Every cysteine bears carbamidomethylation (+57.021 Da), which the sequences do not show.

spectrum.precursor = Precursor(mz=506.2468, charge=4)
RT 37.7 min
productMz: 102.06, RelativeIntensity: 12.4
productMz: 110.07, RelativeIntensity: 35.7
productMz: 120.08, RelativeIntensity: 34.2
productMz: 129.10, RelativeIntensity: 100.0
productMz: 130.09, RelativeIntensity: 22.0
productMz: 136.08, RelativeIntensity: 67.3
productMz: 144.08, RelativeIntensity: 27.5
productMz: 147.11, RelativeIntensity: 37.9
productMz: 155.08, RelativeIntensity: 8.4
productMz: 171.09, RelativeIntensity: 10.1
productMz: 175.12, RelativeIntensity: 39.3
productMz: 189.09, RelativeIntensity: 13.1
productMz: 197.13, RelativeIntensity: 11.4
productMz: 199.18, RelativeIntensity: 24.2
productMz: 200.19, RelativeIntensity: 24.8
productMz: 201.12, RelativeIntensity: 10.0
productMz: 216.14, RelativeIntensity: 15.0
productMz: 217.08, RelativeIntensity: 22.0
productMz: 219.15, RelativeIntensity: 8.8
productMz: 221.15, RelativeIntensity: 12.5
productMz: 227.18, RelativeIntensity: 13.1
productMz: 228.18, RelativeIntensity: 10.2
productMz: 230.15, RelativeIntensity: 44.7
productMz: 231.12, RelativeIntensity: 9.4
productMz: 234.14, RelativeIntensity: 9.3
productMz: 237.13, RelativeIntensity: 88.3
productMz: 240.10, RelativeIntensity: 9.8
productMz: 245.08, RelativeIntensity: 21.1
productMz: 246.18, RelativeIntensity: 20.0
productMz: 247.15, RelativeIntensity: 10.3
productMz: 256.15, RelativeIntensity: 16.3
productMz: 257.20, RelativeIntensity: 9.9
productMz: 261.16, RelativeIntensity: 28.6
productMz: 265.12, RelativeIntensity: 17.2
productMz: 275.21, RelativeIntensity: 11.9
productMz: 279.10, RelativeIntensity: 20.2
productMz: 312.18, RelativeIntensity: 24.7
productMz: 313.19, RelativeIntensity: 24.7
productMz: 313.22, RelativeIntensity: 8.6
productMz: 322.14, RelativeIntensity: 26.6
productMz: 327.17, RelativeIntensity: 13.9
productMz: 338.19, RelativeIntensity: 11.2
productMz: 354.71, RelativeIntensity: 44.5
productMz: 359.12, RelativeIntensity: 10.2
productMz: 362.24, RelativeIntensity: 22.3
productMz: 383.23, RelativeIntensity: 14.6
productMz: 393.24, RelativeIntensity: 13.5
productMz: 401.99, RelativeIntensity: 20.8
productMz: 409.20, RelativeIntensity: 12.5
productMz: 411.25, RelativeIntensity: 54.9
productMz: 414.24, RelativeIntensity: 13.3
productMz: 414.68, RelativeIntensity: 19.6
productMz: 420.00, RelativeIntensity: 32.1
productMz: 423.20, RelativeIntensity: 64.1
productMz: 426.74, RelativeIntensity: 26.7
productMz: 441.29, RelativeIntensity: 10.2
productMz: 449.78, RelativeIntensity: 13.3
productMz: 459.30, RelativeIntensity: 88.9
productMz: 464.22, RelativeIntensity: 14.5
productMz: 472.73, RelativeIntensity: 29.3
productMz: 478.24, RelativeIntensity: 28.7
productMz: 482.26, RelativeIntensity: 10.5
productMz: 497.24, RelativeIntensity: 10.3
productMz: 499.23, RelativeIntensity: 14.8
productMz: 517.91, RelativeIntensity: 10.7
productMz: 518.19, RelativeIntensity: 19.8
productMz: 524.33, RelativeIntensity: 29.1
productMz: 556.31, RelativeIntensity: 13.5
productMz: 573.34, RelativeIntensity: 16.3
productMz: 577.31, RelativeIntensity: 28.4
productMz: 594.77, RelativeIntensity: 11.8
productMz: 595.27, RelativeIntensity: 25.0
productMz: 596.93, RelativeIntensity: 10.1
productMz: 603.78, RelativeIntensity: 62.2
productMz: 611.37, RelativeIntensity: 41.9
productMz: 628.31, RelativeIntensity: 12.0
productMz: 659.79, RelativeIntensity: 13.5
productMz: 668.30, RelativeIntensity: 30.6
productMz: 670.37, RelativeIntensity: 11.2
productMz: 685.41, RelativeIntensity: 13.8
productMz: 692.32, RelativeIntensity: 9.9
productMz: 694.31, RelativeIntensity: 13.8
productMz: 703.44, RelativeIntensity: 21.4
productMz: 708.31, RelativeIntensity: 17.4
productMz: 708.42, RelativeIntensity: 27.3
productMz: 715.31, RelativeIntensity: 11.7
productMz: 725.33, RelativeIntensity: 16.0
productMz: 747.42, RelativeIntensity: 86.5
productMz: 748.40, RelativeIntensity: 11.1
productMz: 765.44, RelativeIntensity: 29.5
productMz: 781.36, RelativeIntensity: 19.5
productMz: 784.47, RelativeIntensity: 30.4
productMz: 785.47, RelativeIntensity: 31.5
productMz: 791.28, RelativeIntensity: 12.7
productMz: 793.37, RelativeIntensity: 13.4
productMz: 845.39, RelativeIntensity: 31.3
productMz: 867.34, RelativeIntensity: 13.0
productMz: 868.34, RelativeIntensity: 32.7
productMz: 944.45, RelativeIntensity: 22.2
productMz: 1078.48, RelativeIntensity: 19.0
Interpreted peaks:
129.10	y(1)-H2O
459.30	y(4)
423.20	b(7)++
603.78	b(10)++
230.15	b(2)
147.11	y(1)
110.07	imm(H)
120.08	imm(F)
845.39	b(7)
668.30	b(11)++
472.73	b(8)++
595.27	b(10)-NH3++
313.19	internal PSK
362.24	y(3)
944.45	b(8)
130.09	y(1)-NH3
414.68	b(7)-NH3++
573.34	y(5)
725.33	b(12)++
499.23	internal HVFD
464.22	b(8)-NH3++
327.17	b(3)-H2O
659.79	b(11)-NH3++
556.31	y(5)-NH3
221.15	y(4)-H2O++
102.06	imm(E)
275.21	y(2)
594.77	b(10)-H2O++
441.29	y(4)-H2O
359.12	internal DEN
257.20	y(2)-H2O
Interpretation: KTDESFHVFDENNPSKK
Probability correct: 0.99
Modified residues: none | Chemical formula: C88H132N24O31 | Theoretical neutral mass: 2020.9490 Da | Error: +4.5 ppm | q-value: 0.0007 | Observed mass: 2020.958 Da

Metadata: Protease: trypsin. The instrument in this experiment was Orbitrap Fusion Lumos; ions were fragmented by HCD.